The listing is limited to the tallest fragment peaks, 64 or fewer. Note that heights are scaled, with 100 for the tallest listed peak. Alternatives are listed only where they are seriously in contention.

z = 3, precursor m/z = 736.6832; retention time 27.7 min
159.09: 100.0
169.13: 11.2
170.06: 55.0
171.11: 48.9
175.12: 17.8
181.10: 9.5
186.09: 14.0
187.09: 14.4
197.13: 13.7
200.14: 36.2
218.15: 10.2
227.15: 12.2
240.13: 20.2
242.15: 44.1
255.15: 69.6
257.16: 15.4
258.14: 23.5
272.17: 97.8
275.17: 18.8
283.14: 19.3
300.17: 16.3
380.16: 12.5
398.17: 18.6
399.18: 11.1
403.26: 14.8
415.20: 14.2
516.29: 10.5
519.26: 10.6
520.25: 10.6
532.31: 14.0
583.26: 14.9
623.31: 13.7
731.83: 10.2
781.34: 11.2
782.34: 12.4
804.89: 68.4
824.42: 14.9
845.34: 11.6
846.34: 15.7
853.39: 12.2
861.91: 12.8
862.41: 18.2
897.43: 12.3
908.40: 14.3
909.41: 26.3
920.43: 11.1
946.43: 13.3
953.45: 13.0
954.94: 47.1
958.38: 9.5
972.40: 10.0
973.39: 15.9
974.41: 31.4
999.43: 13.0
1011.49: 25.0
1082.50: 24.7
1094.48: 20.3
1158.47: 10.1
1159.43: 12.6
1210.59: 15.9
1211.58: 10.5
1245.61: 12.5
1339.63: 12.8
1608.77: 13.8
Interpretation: WLDANPTAEKEEYEEKQK, probability 90%
Modifications: none
Molecular formula: C97H146N24O35
Calculated mass: 2207.0382 Da
Error: -4.7 ppm
Share of listed intensity explained: 49%
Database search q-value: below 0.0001
Protein match: Protein heat shock protein Hsp70 (HSP70A, B7FQ84)
Protein positions: 582-599
Organism: Phaeodactylum tricornutum
Residues whose order the peaks leave open: P6-A8, Y13-E14, Q17-K18
Assignments:
m/z 159.09: imm. W
m/z 186.09: internal AN
m/z 257.16: y2-18
m/z 258.14: y2-17
m/z 272.17: a2
m/z 275.17: y2
m/z 300.17: b2
m/z 398.17: internal DANP
m/z 403.26: y3
m/z 415.20: b3
m/z 532.31: y4
m/z 583.26: b5-17
m/z 781.34: b7-17
m/z 804.89: y13^2
m/z 824.42: y6
m/z 853.39: y14-17^2
m/z 861.91: y14^2
m/z 862.41: y14^2 M+1
m/z 897.43: y15^2
m/z 946.43: y16-17^2
m/z 953.45: y7
m/z 954.94: y16^2
m/z 1011.49: y17^2
m/z 1082.50: y8
m/z 1210.59: y9
m/z 1339.63: y10
m/z 1608.77: y13

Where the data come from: Organism(s): Phaeodactylum tricornutum. Proteins were cut into peptides with trypsin. For these measurements the instrument was Q Exactive Plus.